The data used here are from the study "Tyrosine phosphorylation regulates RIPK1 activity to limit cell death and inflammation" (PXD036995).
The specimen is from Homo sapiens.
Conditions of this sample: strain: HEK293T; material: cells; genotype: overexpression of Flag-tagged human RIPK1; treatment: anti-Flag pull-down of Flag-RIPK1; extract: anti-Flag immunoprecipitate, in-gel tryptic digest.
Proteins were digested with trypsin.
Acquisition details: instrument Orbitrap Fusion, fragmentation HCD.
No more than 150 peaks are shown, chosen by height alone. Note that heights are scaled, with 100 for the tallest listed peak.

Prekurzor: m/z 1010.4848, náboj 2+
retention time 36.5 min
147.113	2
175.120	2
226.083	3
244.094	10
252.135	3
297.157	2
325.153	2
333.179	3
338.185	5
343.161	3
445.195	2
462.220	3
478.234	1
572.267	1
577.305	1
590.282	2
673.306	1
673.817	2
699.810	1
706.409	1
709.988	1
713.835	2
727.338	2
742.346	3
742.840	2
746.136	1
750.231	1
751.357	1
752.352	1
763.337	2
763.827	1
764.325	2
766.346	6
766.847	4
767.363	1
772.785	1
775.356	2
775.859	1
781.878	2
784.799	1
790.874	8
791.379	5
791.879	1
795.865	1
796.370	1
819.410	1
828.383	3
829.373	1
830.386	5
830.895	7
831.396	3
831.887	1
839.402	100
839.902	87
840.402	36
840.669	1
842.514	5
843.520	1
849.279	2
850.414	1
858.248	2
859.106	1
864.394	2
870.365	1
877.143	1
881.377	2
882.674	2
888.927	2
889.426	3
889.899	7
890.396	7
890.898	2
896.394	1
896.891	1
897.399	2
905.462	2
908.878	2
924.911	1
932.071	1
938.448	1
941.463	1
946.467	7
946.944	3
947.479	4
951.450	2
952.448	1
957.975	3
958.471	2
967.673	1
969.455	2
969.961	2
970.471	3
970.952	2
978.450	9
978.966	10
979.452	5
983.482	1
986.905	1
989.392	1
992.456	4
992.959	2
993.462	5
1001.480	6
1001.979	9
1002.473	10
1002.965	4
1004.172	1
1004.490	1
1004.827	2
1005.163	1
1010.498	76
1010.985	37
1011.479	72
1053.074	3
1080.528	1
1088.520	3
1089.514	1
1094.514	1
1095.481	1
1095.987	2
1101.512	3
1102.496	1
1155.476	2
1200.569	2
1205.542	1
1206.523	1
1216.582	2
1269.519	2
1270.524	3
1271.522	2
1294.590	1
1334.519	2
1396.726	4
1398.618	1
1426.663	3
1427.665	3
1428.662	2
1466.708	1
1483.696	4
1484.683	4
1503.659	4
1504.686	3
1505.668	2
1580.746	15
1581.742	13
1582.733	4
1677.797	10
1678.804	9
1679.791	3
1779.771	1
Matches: {"ENVPPGPEVC[Carbamidomethyl]ITHQEGEK": "confident, 99%"}
Formula: C85H134N24O31S; Protein: LIM domain and actin-binding protein 1 (LIMA1, Q9UHB6); Residues: 307-324; Precursor neutral mass: 2018.955 Da; Order taken from the database: E1-N2, P7-E8, G16-E17
Fragment annotation: y15++ (839.402); y15++ isotope (839.902); y15++ 2nd isotope (840.402); y14+ (1580.746); y14+ isotope (1581.742); y15+ (1677.797); parent-NH3++ isotope (1002.473); b2+ (244.094); parent-NH3++ (1001.979); y15+ isotope (1678.804); y14++ (790.874); y15-NH3++ (830.895); parent-H2O++ (1001.480); y14++ isotope (791.379); y15-H2O++ (830.386); y13+ (1483.696); y14+ 2nd isotope (1582.733); y15-NH3++ isotope (831.396); y12+ (1426.663); b3+ (343.161); y9+ (1101.512); y12+ isotope (1427.665); y3+ (333.179); y7+ (828.383); b2-H2O+ (226.083); internal-PPG (252.135); y4+ (462.220); y13++ (742.346); y16++ isotope (889.426); y6+ (727.338); y10+ (1200.569); y16++ (888.927); y1+ (147.113); b3-H2O+ (325.153); y14-H2O++ (781.878); y4-NH3+ (445.195); b16-NH3++ (864.394); y5+ (590.282); y12+ 2nd isotope (1428.662); y12++ (713.835); internal-PPGPE (478.234); y14++ 2nd isotope (791.879); y8+ (941.463); y5-H2O+ (572.267)